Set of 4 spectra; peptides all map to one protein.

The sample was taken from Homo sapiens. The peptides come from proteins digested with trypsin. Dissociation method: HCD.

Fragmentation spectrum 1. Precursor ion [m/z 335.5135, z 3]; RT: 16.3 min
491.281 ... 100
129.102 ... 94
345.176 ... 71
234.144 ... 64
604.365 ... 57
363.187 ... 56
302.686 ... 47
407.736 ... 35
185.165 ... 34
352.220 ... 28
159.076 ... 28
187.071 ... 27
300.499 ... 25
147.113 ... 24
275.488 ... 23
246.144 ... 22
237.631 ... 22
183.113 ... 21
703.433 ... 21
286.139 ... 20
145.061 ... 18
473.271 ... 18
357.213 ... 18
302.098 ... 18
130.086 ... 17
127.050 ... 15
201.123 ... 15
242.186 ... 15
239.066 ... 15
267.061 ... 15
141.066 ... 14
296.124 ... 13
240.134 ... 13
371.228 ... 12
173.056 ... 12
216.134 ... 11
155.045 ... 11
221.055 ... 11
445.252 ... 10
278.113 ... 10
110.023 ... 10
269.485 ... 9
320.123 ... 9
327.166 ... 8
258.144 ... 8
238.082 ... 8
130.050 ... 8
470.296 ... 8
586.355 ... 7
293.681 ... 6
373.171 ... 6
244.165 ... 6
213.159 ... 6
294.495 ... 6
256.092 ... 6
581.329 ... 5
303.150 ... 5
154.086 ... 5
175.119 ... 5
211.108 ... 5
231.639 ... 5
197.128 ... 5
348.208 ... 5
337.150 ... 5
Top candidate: DGEVIKESK (confidence 0.99)
Explained peaks:
147.113 → y1
234.144 → y2
363.187 → y3
491.281 → y4
246.144 → y4^2
604.365 → y5
302.686 → y5^2
703.433 → y6
352.220 → y6^2
445.252 → y8^2
173.056 → b2
302.098 → b3
129.102 → y1-H2O
130.086 → y1-NH3
216.134 → y2-H2O
345.176 → y3-H2O
473.271 → y4-H2O
237.631 → y4-NH3^2
586.355 → y5-H2O
293.681 → y5-H2O^2
407.736 → y7-H2O^2
155.045 → b2-H2O
145.061 → a2
159.076 → int(GE-CO)
185.165 → int(VI-CO)
187.071 → int(GE)
213.159 → int(VI)
240.134 → int(KE-H2O)
242.186 → int(IK)
258.144 → int(KE)
286.139 → int(GEV)
371.228 → int(IKE)
470.296 → int(EVIK)

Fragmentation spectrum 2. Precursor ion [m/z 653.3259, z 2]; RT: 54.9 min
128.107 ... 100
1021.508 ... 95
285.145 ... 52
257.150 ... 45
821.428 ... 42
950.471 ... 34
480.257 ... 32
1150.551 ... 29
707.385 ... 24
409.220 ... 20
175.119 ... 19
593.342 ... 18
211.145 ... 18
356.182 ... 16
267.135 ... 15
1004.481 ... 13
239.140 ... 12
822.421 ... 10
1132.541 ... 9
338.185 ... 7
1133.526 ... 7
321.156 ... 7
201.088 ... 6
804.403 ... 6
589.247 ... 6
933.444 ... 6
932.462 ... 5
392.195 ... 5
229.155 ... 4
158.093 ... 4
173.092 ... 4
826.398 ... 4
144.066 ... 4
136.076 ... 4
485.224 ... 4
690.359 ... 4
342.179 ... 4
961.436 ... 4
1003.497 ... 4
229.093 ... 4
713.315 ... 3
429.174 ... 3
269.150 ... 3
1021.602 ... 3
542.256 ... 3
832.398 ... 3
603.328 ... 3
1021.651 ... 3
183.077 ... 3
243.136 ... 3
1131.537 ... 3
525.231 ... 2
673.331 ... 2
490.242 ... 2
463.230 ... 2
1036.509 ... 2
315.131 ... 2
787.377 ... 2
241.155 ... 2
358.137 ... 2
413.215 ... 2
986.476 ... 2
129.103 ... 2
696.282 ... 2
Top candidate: (+42.01)-LEAENNLAAYR (confidence 0.99)
Explained peaks:
175.119 → y1
338.185 → y2
409.220 → y3
480.257 → y4
593.342 → y5
707.385 → y6
821.428 → y7
950.471 → y8
1021.508 → y9
1150.551 → y10
285.145 → b2
356.182 → b3
485.224 → b4
713.315 → b6
826.398 → b7
1131.537 → b10
158.093 → y1-NH3
321.156 → y2-NH3
392.195 → y3-NH3
463.230 → y4-NH3
690.359 → y6-NH3
804.403 → y7-NH3
932.462 → y8-H2O
933.444 → y8-NH3
1003.497 → y9-H2O
1004.481 → y9-NH3
1132.541 → y10-H2O
1133.526 → y10-NH3
267.135 → b2-H2O
696.282 → b6-NH3
128.107 → a1
257.150 → a2
173.092 → int(EA-CO)
183.077 → int(EA-H2O)
201.088 → int(EA)
229.093 → int(NN)
315.131 → int(AEN)
342.179 → int(NNL)
358.137 → int(ENN)
413.215 → int(NNLA)
429.174 → int(AENN)
136.076 → immonium Y

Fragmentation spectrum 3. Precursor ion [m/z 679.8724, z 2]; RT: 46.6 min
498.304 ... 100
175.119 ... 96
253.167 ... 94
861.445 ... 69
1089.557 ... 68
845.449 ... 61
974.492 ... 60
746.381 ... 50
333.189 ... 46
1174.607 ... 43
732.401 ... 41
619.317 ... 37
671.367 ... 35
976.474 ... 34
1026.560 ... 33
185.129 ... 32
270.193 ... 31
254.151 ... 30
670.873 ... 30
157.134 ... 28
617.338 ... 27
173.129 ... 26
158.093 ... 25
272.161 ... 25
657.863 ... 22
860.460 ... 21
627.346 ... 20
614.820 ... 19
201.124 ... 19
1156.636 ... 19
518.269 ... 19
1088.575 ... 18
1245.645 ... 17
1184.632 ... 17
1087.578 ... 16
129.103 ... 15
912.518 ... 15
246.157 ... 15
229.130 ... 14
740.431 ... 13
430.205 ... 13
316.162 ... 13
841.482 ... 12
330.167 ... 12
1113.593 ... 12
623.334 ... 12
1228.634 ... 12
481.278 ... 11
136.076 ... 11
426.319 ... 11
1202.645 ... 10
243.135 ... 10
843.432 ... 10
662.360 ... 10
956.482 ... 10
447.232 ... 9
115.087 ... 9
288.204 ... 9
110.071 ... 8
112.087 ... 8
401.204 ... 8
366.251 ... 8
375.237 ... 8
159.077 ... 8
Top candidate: LRLDQ(+0.98)LTANSAR (confidence 0.99)
Explained peaks:
175.119 → y1
246.157 → y2
333.189 → y3
447.232 → y4
518.269 → y5
619.317 → y6
732.401 → y7
861.445 → y8
976.474 → y9
1089.557 → y10
623.334 → y11^2
270.193 → b2
498.304 → b4
627.346 → b5
740.431 → b6
841.482 → b7
912.518 → b8
1026.560 → b9
1113.593 → b10
1184.632 → b11
158.093 → y1-NH3
229.130 → y2-NH3
316.162 → y3-NH3
430.205 → y4-NH3
843.432 → y8-H2O
1228.634 → y11-NH3
614.820 → y11-NH3^2
253.167 → b2-NH3
366.251 → b3-NH3
481.278 → b4-NH3
1156.636 → a11
670.873 → precursor-H2O^2
671.367 → precursor-NH3^2
159.077 → int(SA)
243.135 → int(Q(+0.98)L)
112.087 → immonium R-NH3

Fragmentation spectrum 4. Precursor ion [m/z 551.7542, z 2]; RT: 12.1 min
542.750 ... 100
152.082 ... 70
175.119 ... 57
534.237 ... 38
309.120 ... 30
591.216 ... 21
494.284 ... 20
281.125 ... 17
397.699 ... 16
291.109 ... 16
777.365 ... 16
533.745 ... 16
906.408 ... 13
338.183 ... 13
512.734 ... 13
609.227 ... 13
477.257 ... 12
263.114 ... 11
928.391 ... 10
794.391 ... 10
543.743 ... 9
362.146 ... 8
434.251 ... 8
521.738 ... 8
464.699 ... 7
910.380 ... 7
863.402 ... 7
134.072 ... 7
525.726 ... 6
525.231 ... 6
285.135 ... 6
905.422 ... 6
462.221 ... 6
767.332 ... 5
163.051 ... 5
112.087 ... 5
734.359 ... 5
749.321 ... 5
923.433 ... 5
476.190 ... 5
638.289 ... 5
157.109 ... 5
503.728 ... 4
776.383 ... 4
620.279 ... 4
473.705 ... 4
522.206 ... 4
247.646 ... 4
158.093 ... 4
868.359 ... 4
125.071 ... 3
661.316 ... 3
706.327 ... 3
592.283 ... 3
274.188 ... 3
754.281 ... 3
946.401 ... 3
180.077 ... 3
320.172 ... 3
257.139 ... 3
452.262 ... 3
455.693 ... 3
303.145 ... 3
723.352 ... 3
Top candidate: (+42.01)-HEANDYRR (confidence 0.99)
Explained peaks:
175.119 → y1
494.284 → y3
723.352 → y5
794.391 → y6
397.699 → y6^2
923.433 → y7
462.221 → y7^2
180.077 → b1
309.120 → b2
609.227 → b5
928.391 → b7
464.699 → b7^2
157.109 → y1-H2O
158.093 → y1-NH3
477.257 → y3-NH3
592.283 → y4-NH3
706.327 → y5-NH3
776.383 → y6-H2O
777.365 → y6-NH3
905.422 → y7-H2O
906.408 → y7-NH3
291.109 → b2-H2O
362.146 → b3-H2O
476.190 → b4-H2O
591.216 → b5-H2O
754.281 → b6-H2O
910.380 → b7-H2O
455.693 → b7-H2O^2
152.082 → a1
281.125 → a2
542.750 → precursor-H2O^2
320.172 → int(YR)
112.087 → immonium R-NH3

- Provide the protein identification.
  Glial fibrillary acidic protein (GFAP, P14136).

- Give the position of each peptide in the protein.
  LRLDQLTANSAR (125-136), LEAENNLAAYR (163-173), HEANDYRR (280-287), DGEVIKESK (417-425).

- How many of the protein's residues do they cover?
  Coverage = 40/432 residues = 9%.